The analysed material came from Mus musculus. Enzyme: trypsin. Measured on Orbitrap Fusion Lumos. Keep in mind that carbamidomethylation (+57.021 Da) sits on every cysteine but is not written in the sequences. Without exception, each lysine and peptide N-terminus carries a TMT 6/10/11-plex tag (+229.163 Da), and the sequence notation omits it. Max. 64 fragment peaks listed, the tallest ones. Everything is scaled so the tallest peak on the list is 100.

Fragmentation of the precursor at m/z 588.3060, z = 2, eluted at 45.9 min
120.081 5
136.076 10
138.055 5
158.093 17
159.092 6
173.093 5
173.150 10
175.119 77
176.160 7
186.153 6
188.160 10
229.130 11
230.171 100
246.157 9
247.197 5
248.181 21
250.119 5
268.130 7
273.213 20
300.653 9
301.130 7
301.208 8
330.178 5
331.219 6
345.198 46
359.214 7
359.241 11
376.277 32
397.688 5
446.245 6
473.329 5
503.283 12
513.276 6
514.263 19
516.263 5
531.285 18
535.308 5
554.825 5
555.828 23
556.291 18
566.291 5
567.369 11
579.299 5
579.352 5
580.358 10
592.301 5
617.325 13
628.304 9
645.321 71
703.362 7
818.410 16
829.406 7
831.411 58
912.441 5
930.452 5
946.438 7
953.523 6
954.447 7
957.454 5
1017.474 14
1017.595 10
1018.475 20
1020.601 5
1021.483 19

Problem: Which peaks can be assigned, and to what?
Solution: 158.093 -> y1-NH3; 159.092 -> imm W; 173.093 -> internal TA; 175.119 -> y1; 229.130 -> y2-NH3; 230.171 -> tag ion; 246.157 -> y2; 301.130 -> internal WN; 330.178 -> y3-NH3; 345.198 -> b1; 503.283 -> a2; 514.263 -> y5-NH3; 579.299 -> precursor-H2O++; 617.325 -> a3; 645.321 -> b3; 829.406 -> b5; 831.411 -> y7; 912.441 -> b6-H2O; 930.452 -> b6

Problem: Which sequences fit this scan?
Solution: DWNPSTAR - 0.99

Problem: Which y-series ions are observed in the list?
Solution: y1, y2 and y7.